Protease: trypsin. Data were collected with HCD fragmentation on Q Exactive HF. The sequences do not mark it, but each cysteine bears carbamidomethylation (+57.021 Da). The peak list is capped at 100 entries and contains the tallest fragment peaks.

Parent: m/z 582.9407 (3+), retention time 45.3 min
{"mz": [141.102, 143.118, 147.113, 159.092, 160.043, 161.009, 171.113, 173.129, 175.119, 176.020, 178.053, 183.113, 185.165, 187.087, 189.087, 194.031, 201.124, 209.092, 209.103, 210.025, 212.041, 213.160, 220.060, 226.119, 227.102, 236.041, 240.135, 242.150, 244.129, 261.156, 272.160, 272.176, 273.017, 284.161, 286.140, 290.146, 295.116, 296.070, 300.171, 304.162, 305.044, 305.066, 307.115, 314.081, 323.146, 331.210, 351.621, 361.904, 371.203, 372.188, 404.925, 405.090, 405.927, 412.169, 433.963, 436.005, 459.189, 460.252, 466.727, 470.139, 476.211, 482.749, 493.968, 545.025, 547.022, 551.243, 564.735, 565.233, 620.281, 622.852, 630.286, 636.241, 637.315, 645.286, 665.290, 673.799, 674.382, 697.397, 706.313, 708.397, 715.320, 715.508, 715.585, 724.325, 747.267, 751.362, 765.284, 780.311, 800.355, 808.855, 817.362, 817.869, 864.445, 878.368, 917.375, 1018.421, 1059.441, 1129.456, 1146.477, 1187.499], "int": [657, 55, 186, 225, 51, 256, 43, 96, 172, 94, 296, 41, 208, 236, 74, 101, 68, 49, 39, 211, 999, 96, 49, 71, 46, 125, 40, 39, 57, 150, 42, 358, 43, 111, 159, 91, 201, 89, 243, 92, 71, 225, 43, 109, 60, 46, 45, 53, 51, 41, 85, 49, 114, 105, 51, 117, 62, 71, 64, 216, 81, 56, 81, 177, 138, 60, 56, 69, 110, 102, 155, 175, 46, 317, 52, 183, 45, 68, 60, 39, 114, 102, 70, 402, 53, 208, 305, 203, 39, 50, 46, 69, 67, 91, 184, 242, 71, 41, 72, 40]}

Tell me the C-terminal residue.
It is lysine (K).

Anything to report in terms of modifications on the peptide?
None.

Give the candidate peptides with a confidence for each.
1. LWTSLQTHCCAQNK: high

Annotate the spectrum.
y1: 147.113
imm W: 159.092
y2-NH3: 244.129
y2: 261.156
a2: 272.176
b2: 300.171
y3-H2O: 371.203
y3-NH3: 372.188
y7²⁺: 459.189
y4: 460.252
y9-H2O²⁺: 564.735
y9-NH3²⁺: 565.233
y5: 620.281
y10²⁺: 630.286
y11-NH3²⁺: 665.290
y11²⁺: 673.799
y12-H2O²⁺: 715.320
y12²⁺: 724.325
y6: 780.311
y13-NH3²⁺: 808.855
y13²⁺: 817.362
y13²⁺ isotope: 817.869
y7: 917.375
y8: 1018.421
y9-NH3: 1129.456
y9: 1146.477

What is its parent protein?
Lysosomal protective protein (Ctsa, P16675), residues 227 to 240.